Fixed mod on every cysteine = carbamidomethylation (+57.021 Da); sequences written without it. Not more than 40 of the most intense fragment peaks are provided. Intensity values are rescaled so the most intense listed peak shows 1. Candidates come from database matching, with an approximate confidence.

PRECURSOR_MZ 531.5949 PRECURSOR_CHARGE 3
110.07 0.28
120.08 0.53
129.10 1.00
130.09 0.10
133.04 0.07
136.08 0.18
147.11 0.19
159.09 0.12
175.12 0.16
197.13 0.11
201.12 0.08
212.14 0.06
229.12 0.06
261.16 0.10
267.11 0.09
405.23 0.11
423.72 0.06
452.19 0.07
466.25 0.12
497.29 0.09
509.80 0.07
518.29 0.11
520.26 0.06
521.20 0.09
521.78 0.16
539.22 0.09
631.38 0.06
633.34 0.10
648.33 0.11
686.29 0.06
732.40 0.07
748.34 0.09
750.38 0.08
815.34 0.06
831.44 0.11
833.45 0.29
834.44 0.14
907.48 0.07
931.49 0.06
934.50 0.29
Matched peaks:
ion	m/z
y1-H2O	129.10
immonium F	120.08
immonium H	110.07
y1	147.11
y4	518.29
y1-NH3	130.09
y2	261.16
b2	267.11
b5-H2O	521.20
b5	539.22
y7	907.48
b4	452.19
b7	815.34
b6	686.29
y5	631.38
First choice: HENASFEFLKENK
Estimated probability: 0.99
Mods: none | Formula: C71H105N19O23 | Theoretical neutral mass: 1591.7631 Da | Mass error: -0.1 ppm | Explained intensity: 50% | Bond coverage: 9 of 12 | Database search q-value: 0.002 | Taxon: Nematostella vectensis | Neutral mass: 1591.763 Da | Stretches of unproven order: H1-E2, N3-A4, K10-E11

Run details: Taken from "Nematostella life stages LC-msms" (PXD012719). The sample material stems from Nematostella vectensis. Protease for the digest: trypsin. The spectra come from Q Exactive, and fragmentation was by HCD.